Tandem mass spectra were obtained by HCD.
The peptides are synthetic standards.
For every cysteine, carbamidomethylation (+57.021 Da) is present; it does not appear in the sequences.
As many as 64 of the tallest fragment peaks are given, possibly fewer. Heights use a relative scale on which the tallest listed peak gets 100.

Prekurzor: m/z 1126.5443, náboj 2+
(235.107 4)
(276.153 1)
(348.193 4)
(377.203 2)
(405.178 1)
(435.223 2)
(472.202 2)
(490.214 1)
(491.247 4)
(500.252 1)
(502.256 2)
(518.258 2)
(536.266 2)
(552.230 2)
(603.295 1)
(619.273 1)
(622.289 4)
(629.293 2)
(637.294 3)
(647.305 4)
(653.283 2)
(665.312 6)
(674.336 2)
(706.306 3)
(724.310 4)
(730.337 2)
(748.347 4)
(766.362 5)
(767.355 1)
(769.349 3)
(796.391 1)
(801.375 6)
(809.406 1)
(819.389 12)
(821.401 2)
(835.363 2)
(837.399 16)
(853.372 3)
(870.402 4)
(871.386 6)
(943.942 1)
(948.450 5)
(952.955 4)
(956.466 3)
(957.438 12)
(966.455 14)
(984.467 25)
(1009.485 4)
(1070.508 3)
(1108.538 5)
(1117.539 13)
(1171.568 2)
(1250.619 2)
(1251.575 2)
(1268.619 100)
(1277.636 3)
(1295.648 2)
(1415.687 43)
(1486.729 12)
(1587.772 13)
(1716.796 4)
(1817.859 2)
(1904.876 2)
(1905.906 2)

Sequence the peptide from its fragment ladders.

Neutral mass 2251.074 Da (precursor m/z 1126.5443, 2+).

y series (read from the C-terminus; start 19.018, water plus a proton):
y2 276.153: +257.135 = a gap that may be A + W, or E + K, or R + T (this step gives no order)
y3 377.203: +101.050 = T
y4 491.247: +114.044 = N
y5 622.289: +131.042 = M
y6 769.349: +147.060 = F
y7 870.402: +101.053 = T
y8 957.438: +87.036 = S
y9 1070.508: +113.070 = L/I
y10 1171.568: +101.060 = T
y11 1268.619: +97.051 = P
y12 1415.687: +147.068 = F
y13 1486.729: +71.042 = A
y14 1587.772: +101.043 = T
y15 1716.796: +129.024 = E
y16 1817.859: +101.063 = T
y17 1904.876: +87.017 = S
Between the last y ion and the whole peptide (MH+): 347.21 = an unread stretch

b series, N-terminal end first, starting from the mass of a proton (1.007):
b2 235.107: +234.100 = a gap that may be A + Y, or F + S, or H + P (this step gives no order)
b3 348.193: +113.086 = L/I
b4 435.223: +87.030 = S
b5 536.266: +101.043 = T
b6 665.312: +129.046 = E
b7 766.362: +101.050 = T
b8 837.399: +71.037 = A
b9 984.467: +147.068 = F
b? 1295.648: +311.181 = an unread stretch

Combined: [gap 234.100]LSTETAFPTLSTFMNT[gap 257.135]. These steps give only the mass of each gap. Leu and Ile weigh the same, so both are written L.

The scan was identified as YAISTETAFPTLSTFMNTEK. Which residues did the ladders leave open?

YA weighs 234.100, for the gap of 234.100.
EK weighs 257.138, for the gap of 257.135.
The whole peptide comes to 2251.072 Da, against 2251.074 measured.

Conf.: 99%
Ions assigned: y11 (1268.619), y12 (1415.687), b9 (984.467), b8 (837.399), b9-H2O (966.455), y14 (1587.772), precursor-H2O^2 (1117.539), b8-H2O (819.389), y13 (1486.729), y8 (957.438), b6 (665.312), b7 (766.362), y15 (1716.796), y7 (870.402), b2 (235.107), y4 (491.247), y18^2 (1009.485), y5 (622.289), b7-H2O (748.347), b6-H2O (647.305), y17^2 (952.955), b3 (348.193), y7-NH3 (853.372), y6 (769.349), y9 (1070.508), b12-H2O (1277.636), a9 (956.466), b12 (1295.648), y10 (1171.568), y17 (1904.876), y3 (377.203), b4 (435.223), b5 (536.266), y16 (1817.859), b5-H2O (518.258), y11-NH3 (1251.575), y11-H2O (1250.619), a8 (809.406), y2 (276.153), y17-H2O^2 (943.942)